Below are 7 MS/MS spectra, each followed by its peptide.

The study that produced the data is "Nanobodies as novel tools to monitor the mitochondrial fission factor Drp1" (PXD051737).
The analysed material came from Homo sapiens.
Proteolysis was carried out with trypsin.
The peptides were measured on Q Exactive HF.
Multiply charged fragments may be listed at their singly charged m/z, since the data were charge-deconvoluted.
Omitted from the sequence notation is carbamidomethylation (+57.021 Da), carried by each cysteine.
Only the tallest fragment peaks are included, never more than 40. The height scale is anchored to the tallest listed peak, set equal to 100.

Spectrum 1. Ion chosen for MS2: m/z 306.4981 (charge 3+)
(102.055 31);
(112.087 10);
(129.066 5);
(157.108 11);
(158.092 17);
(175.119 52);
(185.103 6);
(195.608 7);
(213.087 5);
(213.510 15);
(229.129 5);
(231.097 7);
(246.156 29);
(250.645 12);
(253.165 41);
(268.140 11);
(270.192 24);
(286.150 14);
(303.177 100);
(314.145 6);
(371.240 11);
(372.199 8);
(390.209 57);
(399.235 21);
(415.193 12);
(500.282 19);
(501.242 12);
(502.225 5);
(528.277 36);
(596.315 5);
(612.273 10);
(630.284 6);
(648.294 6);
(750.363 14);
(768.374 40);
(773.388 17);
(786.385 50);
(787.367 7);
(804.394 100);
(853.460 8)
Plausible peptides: {"IREESGAR": "high"}
Identified fragments: y1 (175.119), y2 (246.156), y3 (303.177), y4 (390.209), y4++ (195.608), y6 (648.294), y7 (804.394), b2 (270.192), b3 (399.235), b4 (528.277), y1-H2O (157.108), y1-NH3 (158.092), y2-NH3 (229.129), y3-NH3 (286.150), y4-H2O (372.199), y5-H2O (501.242), y5-NH3 (502.225), y6-H2O (630.284), y7-H2O (786.385), y7-NH3 (787.367), b2-NH3 (253.165), a3 (371.240), a4 (500.282), int GA (129.066), int REE (415.193), imm(E) (102.055), imm(R-NH3) (112.087)

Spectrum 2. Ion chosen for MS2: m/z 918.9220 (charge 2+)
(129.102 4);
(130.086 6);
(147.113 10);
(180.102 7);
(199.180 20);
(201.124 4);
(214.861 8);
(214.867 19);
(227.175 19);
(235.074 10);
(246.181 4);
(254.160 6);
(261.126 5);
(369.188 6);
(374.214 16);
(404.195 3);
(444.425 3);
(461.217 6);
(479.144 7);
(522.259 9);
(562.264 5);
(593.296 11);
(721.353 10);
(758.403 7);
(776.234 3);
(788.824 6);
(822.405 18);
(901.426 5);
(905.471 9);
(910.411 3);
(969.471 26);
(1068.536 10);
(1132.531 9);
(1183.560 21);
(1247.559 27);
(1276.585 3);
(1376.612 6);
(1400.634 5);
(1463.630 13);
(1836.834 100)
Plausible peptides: {"LLM[+15.9949]SEDYFTQAM[+15.9949]EVK": "high"}
Identified fragments: y1 (147.113), y2 (246.181), y4 (522.259), y5 (593.296), y6 (721.353), y7 (822.405), y8 (969.471), y9 (1132.531), y10 (1247.559), y11 (1376.612), y12 (1463.630), b2 (227.175), b3 (374.214), y1-H2O (129.102), y1-NH3 (130.086), y7-CH4SO (758.403), y8-CH4SO (905.471), y9-CH4SO (1068.536), y10-CH4SO (1183.560), a2 (199.180), precursor-NH3++ (910.411), precursor (1836.834), int M[+15.9949]S (235.074), int LM[+15.9949] (261.126), int M[+15.9949]SED (479.144)

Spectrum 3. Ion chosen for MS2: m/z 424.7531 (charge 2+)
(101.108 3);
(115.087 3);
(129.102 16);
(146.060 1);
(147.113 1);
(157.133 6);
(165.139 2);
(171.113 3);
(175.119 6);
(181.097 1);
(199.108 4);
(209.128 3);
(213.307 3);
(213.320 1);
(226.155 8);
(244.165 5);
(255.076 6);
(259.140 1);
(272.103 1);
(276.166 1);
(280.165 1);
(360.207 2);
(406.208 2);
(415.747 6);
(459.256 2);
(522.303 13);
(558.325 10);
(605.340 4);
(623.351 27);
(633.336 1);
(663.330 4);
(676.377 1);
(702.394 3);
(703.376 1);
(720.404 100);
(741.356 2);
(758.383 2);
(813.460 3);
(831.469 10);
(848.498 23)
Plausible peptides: {"KPTVFTR": "high"}
Identified fragments: y1 (175.119), y2 (276.166), y4 (522.303), y5 (623.351), y6 (720.404), b2 (226.155), y2-NH3 (259.140), y3-NH3 (406.208), y5-H2O (605.340), y6-H2O (702.394), y6-NH3 (703.376), b2-NH3 (209.128), a1 (101.108), precursor-H2O++ (415.747), precursor (848.498), int PT-CO (171.113), int PT-H2O (181.097), int PT (199.108)

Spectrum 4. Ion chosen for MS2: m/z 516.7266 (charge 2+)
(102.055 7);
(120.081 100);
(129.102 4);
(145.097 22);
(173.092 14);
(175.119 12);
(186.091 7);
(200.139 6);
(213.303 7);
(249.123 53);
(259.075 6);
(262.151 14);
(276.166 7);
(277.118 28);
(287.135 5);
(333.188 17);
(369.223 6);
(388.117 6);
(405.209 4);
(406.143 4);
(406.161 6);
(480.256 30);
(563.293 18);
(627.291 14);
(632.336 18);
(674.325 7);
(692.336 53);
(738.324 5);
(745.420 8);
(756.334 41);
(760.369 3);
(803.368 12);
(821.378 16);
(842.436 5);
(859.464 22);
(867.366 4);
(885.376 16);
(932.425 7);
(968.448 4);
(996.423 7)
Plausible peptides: {"FEEM[+15.9949]FASR": "high"}
Identified fragments: y1 (175.119), y2 (262.151), y3 (333.188), y4 (480.256), y5 (627.291), y6 (756.334), y7 (885.376), b2 (277.118), b3 (406.161), y5-CH4SO (563.293), y6-CH4SO (692.336), y6-H2O (738.324), y7-CH4SO (821.378), y7-H2O (867.366), a2 (249.123), imm(E) (102.055), imm(F) (120.081)

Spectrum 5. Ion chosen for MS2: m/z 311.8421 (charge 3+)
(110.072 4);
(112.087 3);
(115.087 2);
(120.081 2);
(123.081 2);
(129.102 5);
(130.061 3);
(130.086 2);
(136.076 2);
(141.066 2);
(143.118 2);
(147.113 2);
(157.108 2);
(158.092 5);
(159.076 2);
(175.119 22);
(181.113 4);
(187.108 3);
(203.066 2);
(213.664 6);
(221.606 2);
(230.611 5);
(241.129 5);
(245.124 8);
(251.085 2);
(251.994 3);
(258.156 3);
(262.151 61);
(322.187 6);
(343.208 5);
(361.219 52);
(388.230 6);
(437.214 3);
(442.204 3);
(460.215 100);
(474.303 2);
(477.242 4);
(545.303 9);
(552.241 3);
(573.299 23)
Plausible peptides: {"TRSDIVSR": "high"}
Identified fragments: y1 (175.119), y2 (262.151), y3 (361.219), y3++ (181.113), y4 (474.303), b2 (258.156), b4 (460.215), b4++ (230.611), b5 (573.299), y1-H2O (157.108), y1-NH3 (158.092), y2-NH3 (245.124), y3-H2O (343.208), b2-NH3 (241.129), b4-H2O (442.204), b4-H2O++ (221.606), a5 (545.303), int VS (187.108), int SD (203.066), imm(R-NH3) (112.087)

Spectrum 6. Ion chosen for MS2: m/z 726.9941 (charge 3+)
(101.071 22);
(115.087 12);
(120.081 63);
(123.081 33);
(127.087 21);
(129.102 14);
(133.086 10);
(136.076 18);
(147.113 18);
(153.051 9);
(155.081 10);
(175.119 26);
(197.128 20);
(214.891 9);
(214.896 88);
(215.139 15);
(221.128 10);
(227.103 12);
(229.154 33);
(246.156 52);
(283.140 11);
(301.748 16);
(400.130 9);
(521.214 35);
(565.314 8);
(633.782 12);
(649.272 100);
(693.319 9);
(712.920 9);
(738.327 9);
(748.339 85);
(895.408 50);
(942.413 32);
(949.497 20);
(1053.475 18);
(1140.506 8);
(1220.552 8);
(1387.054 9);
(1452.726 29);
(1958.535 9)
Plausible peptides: {"GPQLFHM[+15.9949]DPSGTFVQCDAR": "high"}
Identified fragments: y1 (175.119), y2 (246.156), y4 (521.214), y5 (649.272), y6 (748.339), y7 (895.408), y9 (1053.475), y10 (1140.506), b2 (155.081), b3 (283.140), b8 (942.413), b12-H2O++ (633.782), a2 (127.087), int HM[+15.9949]D (400.130), imm(Q) (101.071), imm(F) (120.081)

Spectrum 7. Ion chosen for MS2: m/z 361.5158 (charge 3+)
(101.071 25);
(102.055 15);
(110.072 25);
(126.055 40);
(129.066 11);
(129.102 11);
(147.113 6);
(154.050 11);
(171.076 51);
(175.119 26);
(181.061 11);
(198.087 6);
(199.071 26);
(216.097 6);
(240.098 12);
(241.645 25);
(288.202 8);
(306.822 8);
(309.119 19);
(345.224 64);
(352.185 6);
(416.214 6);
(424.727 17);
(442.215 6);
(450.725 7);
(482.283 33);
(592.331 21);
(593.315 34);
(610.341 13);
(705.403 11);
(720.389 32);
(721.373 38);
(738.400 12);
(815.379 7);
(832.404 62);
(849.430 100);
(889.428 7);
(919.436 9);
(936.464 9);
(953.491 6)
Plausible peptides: {"ESQQQHGLR": "high"}
Identified fragments: y1 (175.119), y2 (288.202), y3 (345.224), y4 (482.283), y4++ (241.645), y5 (610.341), y6 (738.400), y8 (953.491), y5-NH3 (593.315), y6-NH3 (721.373), y7-NH3 (849.430), y8-NH3 (936.464), b2-H2O (199.071), a1 (102.055), int SQ-H2O (198.087), int SQ (216.097), imm(Q) (101.071), imm(H) (110.072)